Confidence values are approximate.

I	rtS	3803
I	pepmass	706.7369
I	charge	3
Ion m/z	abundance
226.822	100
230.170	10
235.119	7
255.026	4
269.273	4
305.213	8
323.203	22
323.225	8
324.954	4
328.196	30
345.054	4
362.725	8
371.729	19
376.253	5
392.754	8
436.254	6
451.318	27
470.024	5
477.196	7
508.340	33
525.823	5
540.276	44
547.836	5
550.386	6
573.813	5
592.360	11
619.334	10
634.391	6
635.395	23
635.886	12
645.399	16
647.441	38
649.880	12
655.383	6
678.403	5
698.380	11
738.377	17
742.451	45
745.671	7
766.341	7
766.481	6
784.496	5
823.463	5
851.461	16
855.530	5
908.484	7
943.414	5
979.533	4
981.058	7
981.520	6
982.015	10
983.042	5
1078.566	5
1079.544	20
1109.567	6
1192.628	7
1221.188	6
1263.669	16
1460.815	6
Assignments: 451.318 y1+, 508.340 y2+, 645.399 y3+, 323.203 y3++, 742.451 y4+, 371.729 y4++, 855.530 y5+, 436.254 b1+, 738.377 b5+, 851.461 b6+, 908.484 b7+, 1079.544 b9+, 1192.628 b10+, 1263.669 b11+, 823.463 a6+, 305.213 tag ion
Peptide call: [TMTpro]-MGSTGIGNGIAIPHGK[TMTpro]
Conf.: secure
Calculated monoisotopic mass: 2117.1912 Da
Precursor error: -1.1 ppm
Cleavages seen: 11 of 15
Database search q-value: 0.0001
Neutral mass: 2117.189 Da
Residues the ladder does not order: G2-G5, N8-G9

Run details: Protein digestion was performed with trypsin. The measurements were made on Orbitrap Fusion Lumos.